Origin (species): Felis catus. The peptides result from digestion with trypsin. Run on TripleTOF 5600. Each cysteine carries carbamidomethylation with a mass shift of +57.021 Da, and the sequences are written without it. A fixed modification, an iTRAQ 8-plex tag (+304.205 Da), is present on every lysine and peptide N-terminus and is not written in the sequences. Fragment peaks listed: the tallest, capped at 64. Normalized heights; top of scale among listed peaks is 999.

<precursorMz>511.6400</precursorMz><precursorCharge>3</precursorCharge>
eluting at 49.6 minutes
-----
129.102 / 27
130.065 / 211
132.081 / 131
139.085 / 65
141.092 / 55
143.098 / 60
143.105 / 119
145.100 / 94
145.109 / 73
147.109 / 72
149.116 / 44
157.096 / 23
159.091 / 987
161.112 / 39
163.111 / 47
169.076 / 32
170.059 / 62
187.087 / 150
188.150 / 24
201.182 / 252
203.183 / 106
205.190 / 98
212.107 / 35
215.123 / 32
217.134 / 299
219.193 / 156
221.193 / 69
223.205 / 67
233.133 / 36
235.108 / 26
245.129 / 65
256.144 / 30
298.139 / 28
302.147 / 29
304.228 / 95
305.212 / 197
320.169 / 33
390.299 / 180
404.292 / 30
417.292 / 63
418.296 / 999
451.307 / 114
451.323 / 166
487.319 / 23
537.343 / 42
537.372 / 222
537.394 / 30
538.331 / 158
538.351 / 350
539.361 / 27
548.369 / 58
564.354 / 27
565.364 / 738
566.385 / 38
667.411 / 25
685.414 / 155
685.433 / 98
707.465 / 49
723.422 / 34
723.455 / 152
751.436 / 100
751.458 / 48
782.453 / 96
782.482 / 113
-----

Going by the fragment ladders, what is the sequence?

From precursor m/z 511.6400 and charge 3+, the neutral mass comes to 1531.898 Da.

The y ions, taken from the C-terminus, build up from water plus a proton (19.018):
y1 451.323: +432.305 = K(+304.21)
y2 538.351: +87.028 = S
y3 685.414: +147.063 = F
y4 782.482: +97.068 = P
End of the y ladder to MH+: 750.42 = unidentified residues

Here is the b series, read from the N-terminus and starting from a proton (1.007):
b1 418.296: +417.289 = L/I with the terminal +304.21
b2 565.364: +147.068 = F
b3 751.436: +186.072 = W

matched_peptide = LFWPFSK; calculated_mass = 1531.901 Da. The ladders do not distinguish L from I.

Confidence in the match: very strong
Explained peaks:
imm W	159.091
int PF-CO	217.134
int FS	235.108
int PF	245.129
whole tag	305.212
a1	390.299
b1	418.296
y1	451.323
a2	537.372
y2	538.351
b2	565.364
y3-H2O	667.411
y3	685.414
a3	723.455
b3	751.436
y4	782.482